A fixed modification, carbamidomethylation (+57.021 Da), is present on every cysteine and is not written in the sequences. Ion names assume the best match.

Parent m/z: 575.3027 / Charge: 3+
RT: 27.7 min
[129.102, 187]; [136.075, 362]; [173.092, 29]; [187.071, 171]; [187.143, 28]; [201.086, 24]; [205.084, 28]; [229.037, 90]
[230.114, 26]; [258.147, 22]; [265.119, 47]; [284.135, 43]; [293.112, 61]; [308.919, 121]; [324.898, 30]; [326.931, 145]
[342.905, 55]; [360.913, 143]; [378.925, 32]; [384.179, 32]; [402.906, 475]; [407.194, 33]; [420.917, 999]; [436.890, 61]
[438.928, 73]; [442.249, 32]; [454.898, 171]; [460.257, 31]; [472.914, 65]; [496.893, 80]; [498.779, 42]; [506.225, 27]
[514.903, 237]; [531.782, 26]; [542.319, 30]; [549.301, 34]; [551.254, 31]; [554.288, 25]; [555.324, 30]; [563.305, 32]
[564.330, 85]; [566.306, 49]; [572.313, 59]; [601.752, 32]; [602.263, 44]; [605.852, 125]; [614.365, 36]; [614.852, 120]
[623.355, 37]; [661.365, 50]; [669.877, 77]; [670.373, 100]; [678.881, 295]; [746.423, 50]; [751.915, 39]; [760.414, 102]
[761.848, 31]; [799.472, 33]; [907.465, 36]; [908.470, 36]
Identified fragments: y2 (205.084); b5 (572.313); b7 (799.472); b11^2+ (564.330); b12^2+ (614.852); b13^2+ (678.881); b14^2+ (760.414); y2-H2O (187.071); b10-H2O^2+ (498.779); b11-H2O^2+ (555.324); b12-H2O^2+ (605.852); b13-H2O^2+ (669.877); b13-NH3^2+ (670.373); imm(Y) (136.075)
Top hit: KTRADVKGGTLTQYEG
Reliability: 0.90
Modified residues: none; Elemental formula: C73H122N22O26; Monoisotopic mass: 1722.8901 Da; Precursor mass error: -2.2 ppm; Cleavages seen: 6 of 15; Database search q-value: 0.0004; Protein: UTP--glucose-1-phosphate uridylyltransferase (UGP2, Q16851); Protein positions: 285-300; Protein's organism: Homo sapiens; Neutral mass: 1722.886 Da

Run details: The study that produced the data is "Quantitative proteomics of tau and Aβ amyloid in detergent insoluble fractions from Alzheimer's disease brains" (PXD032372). Organism: Homo sapiens. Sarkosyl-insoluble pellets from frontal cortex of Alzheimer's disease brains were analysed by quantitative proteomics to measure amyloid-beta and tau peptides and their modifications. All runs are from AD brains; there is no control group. Recorded for this sample: material: frontal cortex; clinical group: Alzheimer's disease. Peptides were produced with Lys-N as the protease. Tandem mass spectra were obtained on Orbitrap Eclipse by means of HCD fragmentation.